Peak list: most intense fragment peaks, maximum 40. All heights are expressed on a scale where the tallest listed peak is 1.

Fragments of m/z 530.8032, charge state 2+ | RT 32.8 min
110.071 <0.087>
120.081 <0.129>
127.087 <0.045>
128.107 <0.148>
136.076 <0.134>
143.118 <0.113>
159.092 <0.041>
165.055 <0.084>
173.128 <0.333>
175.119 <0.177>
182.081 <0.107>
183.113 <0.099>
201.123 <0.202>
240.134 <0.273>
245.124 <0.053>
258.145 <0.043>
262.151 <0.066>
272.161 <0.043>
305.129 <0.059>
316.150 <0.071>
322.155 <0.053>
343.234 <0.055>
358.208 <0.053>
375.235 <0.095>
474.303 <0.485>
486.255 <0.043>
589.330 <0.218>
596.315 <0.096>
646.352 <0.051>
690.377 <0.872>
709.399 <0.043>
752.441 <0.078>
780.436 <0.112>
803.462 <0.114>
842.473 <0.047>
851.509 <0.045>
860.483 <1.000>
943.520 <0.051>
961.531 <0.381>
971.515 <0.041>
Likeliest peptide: VTGITDVLSR
Certainty: 99%
Lower-ranked matches: nothing close
Theoretical neutral mass: 1059.5924 Da
Precursor mass error: -0.5 ppm
Explained intensity: 75%
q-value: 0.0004
From protein: Calponin-homology (CH) domain-containing protein (O3P69_019218, A0AAW0SWZ8)
Position in protein: 3012-3021
Organism: Scylla paramamosain
Order not shown by the fragments: none
Labelled peaks: 175.119 [y1 +R], 262.151 [y2 +S], 375.235 [y3 +L], 474.303 [y4 +V], 589.330 [y5 +D], 690.377 [y6 +T], 803.462 [y7 +I], 860.483 [y8 +G], 961.531 [y9 +T], 201.123 [b2 +VT], 258.145 [b3 +G], 245.124 [y2-NH3], 358.208 [y3-NH3], 842.473 [y8-H2O], 943.520 [y9-H2O], 183.113 [b2-H2O], 240.134 [b3-H2O], 173.128 [a2], 272.161 [int(TGI)], 316.150 [int(TDV)]

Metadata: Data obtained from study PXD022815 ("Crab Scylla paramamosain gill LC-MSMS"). The sample was obtained from Scylla paramamosain. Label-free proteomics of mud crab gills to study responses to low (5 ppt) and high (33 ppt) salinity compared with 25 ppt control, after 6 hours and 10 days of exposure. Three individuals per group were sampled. Digest: trypsin. MS/MS on Orbitrap Fusion Lumos, fragmentation by HCD.